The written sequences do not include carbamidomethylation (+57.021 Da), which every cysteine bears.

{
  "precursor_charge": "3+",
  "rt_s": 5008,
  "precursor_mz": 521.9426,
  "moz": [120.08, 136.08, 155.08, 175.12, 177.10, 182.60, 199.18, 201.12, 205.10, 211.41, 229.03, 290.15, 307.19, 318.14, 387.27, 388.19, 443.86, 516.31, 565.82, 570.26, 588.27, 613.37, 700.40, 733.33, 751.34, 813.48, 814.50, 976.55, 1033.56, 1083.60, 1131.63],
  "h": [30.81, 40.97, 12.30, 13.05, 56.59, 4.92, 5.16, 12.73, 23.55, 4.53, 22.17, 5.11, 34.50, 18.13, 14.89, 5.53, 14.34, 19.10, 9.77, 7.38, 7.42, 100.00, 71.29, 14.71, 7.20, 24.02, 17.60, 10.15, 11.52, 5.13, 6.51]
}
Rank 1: GFAGTPGYLSPEVLR
ID confidence: 0.99
Molecular formula: C72H110N18O21
Theoretical neutral mass: 1562.8093 Da
Mass error: -2.1 ppm
Explained intensity: 86%
Bond coverage: 10 of 14
Termini: one end was not made by the enzyme
Residues the ladder does not order: G1-F2, A3-T5, V13-L14
Ion assignments: y1 at 175.12, y3 at 387.27, y4 at 516.31, y5 at 613.37, y5^2 at 307.19, y6 at 700.40, y7 at 813.48, y8 at 976.55, y9 at 1033.56, y10^2 at 565.82, b2 at 205.10, b7 at 588.27, b8 at 751.34, b7-18 at 570.26, b8-18 at 733.33, a2 at 177.10, internal-PG at 155.08, internal-LS at 201.12, internal-PGY at 318.14, imm(F) at 120.08, imm(Y) at 136.08

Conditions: The analysed material came from Homo sapiens. Recorded for this sample: material: frontal cortex; clinical group: Alzheimer's disease. Protease used: trypsin. The instrument in this experiment was Orbitrap Eclipse; ions were fragmented by HCD.